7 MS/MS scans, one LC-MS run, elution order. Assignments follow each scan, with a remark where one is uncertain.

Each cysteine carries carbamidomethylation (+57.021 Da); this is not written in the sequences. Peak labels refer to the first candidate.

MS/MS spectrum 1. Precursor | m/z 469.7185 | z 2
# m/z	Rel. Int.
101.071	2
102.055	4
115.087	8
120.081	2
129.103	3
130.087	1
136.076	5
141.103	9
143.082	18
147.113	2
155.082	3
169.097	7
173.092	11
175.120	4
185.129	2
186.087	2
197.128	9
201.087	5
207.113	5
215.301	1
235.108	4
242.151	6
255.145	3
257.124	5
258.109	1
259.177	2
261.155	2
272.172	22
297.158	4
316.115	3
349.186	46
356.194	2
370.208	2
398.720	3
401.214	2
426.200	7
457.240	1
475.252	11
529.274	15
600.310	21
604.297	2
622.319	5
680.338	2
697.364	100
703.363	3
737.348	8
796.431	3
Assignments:
173.092: a2
475.252: y5
737.348: y7
201.087: b2
622.319: y6
102.055: imm E
316.115: b3
129.103: y1-H2O
120.081: imm F
147.113: y1
457.240: y5-H2O
130.087: y1-NH3
Candidates:
1) AEDFPSGSK selected as M+1	medium

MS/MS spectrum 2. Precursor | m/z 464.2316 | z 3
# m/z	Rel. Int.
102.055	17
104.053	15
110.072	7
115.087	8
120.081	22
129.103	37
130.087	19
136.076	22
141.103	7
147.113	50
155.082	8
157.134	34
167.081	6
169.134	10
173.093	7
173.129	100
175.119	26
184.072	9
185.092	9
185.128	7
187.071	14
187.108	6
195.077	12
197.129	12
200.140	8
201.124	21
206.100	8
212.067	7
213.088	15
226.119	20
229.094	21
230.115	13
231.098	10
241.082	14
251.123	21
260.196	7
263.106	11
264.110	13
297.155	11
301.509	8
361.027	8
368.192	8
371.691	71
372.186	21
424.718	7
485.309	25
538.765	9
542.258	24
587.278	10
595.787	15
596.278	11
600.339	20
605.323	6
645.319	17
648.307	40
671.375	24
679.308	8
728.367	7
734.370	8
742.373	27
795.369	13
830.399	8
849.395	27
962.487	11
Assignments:
173.129: a2
147.113: y1
129.103: y1-H2O
849.395: y7
201.124: b2
130.087: y1-NH3
102.055: imm E
595.787: y10(2+)
962.487: y8
297.155: b3-H2O
587.278: y10-NH3(2+)
538.765: y9(2+)
734.370: y6
605.323: y5
Candidates:
1) SLNNLDEESNKK	high
Molecular formula: C56H95N17O24
Monoisotopic mass: 1389.6736 Da
Stretches of unproven order: S1-L2, E8-K11

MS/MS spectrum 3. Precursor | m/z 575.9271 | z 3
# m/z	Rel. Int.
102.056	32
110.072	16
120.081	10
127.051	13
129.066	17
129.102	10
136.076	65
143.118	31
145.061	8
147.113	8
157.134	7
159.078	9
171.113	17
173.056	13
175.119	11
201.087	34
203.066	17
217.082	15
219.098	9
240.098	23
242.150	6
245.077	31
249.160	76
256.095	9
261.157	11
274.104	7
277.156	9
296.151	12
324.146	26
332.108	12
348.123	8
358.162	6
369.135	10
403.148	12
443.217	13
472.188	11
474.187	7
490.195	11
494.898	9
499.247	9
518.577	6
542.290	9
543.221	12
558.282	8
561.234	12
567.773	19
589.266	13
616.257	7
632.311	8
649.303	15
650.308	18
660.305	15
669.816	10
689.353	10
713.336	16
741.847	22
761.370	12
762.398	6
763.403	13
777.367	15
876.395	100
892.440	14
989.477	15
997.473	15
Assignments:
741.847: y14(2+)
567.773: y10(2+)
713.336: y13(2+)
110.072: imm H
777.367: y15(2+)
997.473: y9
443.217: y3
173.056: b2
175.119: y1
120.081: imm F
669.816: y12(2+)
689.353: y5
499.247: y9(2+)
542.290: y4
494.898: y14(3+)
145.061: a2
518.577: y15(3+)
Candidates:
1) GDAGSGFHGGGHFVHMR	high
Molecular formula: C74H104N26O21S
Monoisotopic mass: 1724.7590 Da
Stretches of unproven order: G1-D2, G6-F7, G9-H12, H15-M16

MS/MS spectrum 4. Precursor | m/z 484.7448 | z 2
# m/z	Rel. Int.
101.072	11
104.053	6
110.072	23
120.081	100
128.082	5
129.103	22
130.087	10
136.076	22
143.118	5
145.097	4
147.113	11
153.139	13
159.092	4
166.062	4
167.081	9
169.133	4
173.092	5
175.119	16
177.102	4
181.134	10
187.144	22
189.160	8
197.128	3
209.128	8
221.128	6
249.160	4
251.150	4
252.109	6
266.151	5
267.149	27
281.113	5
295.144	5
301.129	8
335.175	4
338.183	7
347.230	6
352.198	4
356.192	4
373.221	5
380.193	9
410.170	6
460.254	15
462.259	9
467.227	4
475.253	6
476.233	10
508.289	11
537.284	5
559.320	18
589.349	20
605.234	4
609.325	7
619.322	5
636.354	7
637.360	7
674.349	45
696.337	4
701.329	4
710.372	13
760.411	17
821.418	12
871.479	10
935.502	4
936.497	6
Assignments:
120.081: imm F
674.349: y6
267.149: a2
559.320: y5
175.119: y1
460.254: y4
821.418: y7
476.233: parent-NH3(2+)
410.170: b3
373.221: y3
295.144: b2
356.192: y3-NH3
Candidates:
1) FFDVSPTR	high
Molecular formula: C45H65N11O13
Monoisotopic mass: 967.4763 Da
Taxon: Gallus gallus
Stretches of unproven order: P6-T7

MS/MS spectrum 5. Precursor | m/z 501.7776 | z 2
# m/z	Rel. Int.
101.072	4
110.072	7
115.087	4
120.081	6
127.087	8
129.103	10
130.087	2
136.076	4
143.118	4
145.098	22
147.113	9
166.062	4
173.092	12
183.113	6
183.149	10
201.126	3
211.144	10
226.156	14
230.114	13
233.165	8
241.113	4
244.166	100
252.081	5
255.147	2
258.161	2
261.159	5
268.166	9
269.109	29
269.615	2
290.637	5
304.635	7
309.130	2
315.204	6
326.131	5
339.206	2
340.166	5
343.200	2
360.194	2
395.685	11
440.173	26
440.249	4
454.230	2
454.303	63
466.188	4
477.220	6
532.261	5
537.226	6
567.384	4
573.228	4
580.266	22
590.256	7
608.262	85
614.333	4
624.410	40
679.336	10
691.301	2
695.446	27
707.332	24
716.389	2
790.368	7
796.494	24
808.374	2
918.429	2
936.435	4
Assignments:
129.103: y1-H2O
147.113: y1
261.159: y2
130.087: y1-NH3
716.389: y6
258.161: a2
Candidates:
1) VWNLDLNK selected as M+1	very low
2) TRAREQNK	very low
The fragments do not clearly separate these candidates.

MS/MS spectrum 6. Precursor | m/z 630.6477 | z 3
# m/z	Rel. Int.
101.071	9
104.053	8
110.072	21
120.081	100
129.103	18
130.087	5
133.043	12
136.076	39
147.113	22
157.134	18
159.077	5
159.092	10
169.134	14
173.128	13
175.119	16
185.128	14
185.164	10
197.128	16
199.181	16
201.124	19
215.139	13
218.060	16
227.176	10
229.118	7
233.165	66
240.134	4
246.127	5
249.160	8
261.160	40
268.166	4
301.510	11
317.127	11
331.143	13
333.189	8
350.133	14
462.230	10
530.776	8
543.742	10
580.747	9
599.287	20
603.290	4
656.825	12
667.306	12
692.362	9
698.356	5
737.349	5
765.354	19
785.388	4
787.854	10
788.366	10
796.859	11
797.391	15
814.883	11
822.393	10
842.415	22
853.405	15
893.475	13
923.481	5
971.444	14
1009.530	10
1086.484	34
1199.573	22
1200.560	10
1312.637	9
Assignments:
120.081: imm F
233.165: a2
261.160: b2
1086.484: y10
1199.573: y11
842.415: y8
110.072: imm H
599.287: y5
765.354: y14(2+)
201.124: internal-LD-CO
175.119: y1
199.181: internal-LL-CO
218.060: internal-GC
971.444: y9
331.143: internal-GCL
656.825: y12(2+)
133.043: imm C(cam)
814.883: y15(2+)
317.127: internal-VGC
543.742: y10(2+)
227.176: internal-LL
462.230: y4
1312.637: y12
333.189: y3
229.118: internal-LD
698.356: y6
159.077: internal-AS
785.388: y7
Candidates:
1) FLVGCLLDEGSVHEASR selected as M+1	high
Molecular formula: C81H129N23O27S
Monoisotopic mass: 1887.9149 Da
Taxon: Gallus gallus
Stretches of unproven order: F1-L2, G4-C5, A15-S16

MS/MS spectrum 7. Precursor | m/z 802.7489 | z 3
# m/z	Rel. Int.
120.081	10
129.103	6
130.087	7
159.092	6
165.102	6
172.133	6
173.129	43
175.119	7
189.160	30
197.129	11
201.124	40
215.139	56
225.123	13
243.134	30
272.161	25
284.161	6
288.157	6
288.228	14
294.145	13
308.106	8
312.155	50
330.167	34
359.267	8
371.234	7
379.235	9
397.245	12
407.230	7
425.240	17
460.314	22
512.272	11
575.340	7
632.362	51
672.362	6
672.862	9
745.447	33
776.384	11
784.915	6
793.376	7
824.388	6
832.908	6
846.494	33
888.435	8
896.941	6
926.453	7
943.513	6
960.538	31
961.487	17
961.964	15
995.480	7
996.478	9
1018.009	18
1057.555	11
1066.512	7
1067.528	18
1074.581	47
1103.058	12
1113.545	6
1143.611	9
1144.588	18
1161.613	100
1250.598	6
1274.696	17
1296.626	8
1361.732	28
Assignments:
173.129: a2
201.124: b2
1361.732: b13-H2O
272.161: b3
1067.528: y19(2+)
1018.009: y18(2+)
1274.696: b12-H2O
1103.058: y20(2+)
776.384: y14(2+)
888.435: y16-NH3(2+)
175.119: y1
371.234: b4
896.941: y16(2+)
1113.545: y10
1250.598: y11
824.388: y15-NH3(2+)
832.908: y15(2+)
Candidates:
1) SIAVLEQLSDVHSGGQEMVIHR selected as M+1	fairly high
Molecular formula: C102H169N31O34S
Monoisotopic mass: 2404.2169 Da
Taxon: Gallus gallus
Stretches of unproven order: S1-I2, L5-E6, S9-V11, S13-H21

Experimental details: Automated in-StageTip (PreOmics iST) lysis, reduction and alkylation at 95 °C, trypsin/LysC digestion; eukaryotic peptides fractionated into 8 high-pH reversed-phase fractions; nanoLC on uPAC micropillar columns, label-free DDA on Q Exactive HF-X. The sample: organism: Gallus gallus; fraction: high-pH fraction 7. Digestion of the proteins employed trypsin. Fragmentation mode: HCD.